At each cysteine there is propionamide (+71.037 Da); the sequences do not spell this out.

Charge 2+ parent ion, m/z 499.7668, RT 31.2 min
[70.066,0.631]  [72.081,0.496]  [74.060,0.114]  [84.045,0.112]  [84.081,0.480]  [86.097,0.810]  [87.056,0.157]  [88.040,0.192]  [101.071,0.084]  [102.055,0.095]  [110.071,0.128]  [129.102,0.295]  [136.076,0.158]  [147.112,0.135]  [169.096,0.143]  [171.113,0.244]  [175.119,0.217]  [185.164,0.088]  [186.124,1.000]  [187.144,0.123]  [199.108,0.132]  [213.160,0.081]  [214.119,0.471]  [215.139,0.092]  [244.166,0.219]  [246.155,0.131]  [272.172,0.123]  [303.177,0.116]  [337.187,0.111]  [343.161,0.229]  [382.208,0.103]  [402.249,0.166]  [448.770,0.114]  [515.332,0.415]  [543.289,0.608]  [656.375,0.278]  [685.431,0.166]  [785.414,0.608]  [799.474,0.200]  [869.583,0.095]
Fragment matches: y1 +R = 175.119 | y2 +A = 246.155 | y5 +PAE = 543.289 | y6 +L = 656.375 | y7 +E = 785.414 | b2 +NV = 214.119 | b3 +E = 343.161 | a1 = 87.056 | a2 = 186.124 | int(PA) = 169.096 | imm(P) = 70.066 | imm(V) = 72.081 | imm(E-H2O) = 84.045 | imm(L/I) = 86.097 | imm(E) = 102.055
Call: NVELPAEAR
Confidence: 99%
Mods: none; Elemental formula: C42H71N13O15; Calculated monoisotopic mass: 997.5193 Da; Explained intensity: 59%; Bonds covered: 5 of 8; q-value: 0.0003; Protein: Tankyrase 1 binding protein 1 (TNKS1BP1, A0A3Q1N4H7); Position in protein: 1412-1420; Residues the ladder does not order: N1-V2, P5-E7

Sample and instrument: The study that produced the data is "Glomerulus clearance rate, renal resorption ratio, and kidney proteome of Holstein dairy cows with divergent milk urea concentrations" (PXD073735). Taxon: Bos taurus. Sample conditions: strain: German Holstein; material: kidney cortex and medulla; medium: total mixed ration, 15% crude protein. Cleavage enzyme: trypsin. Spectra from Q Exactive HF.